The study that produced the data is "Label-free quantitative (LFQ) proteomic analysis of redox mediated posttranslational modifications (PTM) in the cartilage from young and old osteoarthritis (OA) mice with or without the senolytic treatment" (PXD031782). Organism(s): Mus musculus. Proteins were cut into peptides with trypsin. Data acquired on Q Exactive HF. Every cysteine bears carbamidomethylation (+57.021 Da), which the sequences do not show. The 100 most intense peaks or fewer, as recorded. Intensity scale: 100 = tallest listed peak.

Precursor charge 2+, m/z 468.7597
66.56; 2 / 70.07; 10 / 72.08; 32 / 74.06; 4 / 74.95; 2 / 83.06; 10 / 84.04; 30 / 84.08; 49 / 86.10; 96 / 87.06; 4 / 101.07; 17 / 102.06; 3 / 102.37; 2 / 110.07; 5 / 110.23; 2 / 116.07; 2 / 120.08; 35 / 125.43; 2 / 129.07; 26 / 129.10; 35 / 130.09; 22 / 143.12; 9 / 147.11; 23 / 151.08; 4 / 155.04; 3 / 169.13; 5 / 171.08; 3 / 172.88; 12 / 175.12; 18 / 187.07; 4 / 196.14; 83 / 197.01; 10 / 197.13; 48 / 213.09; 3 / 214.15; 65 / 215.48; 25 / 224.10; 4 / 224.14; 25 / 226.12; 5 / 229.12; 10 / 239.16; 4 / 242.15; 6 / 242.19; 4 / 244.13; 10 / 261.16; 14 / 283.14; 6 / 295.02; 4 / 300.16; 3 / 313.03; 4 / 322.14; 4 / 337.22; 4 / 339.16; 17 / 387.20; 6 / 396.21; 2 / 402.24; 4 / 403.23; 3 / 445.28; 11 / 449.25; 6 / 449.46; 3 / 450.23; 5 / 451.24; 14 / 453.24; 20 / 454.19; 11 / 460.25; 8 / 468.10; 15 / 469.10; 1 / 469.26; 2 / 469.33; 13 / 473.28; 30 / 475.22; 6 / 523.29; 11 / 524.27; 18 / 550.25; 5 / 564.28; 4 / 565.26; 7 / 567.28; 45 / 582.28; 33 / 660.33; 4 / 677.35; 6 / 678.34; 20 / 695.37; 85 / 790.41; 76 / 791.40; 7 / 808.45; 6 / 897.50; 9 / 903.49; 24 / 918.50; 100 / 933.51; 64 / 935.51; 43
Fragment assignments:
mz,ion
147.11,y1 +K
261.16,y2 +N
445.28,y4 +AI
582.28,y5 +D[+21.9819]
695.37,y6 +I
808.45,y7 +I
242.15,b2 +QI
790.41,b7
129.10,y1-H2O
130.09,y1-NH3
244.13,y2-NH3
564.28,y5-H2O
565.26,y5-NH3
283.14,y5-NH3 2+
677.35,y6-H2O
678.34,y6-NH3
224.14,b2-H2O
337.22,b3-H2O
475.22,b4-NH3
101.07,a1
214.15,a2
460.25,parent-NH3 2+
322.14,internal-ID[+21.9819]A
84.04,imm Q-NH3
84.08,imm K-NH3
86.10,imm L/I
87.06,imm N
Best match: QIIDAINK with a sodium ion in place of a proton (+21.982 Da); the site is not settled (probable, 90%)
Protein: Collagen alpha-3(VI) chain (Col6a3, E9PWQ3) | Measured neutral mass: 935.505 Da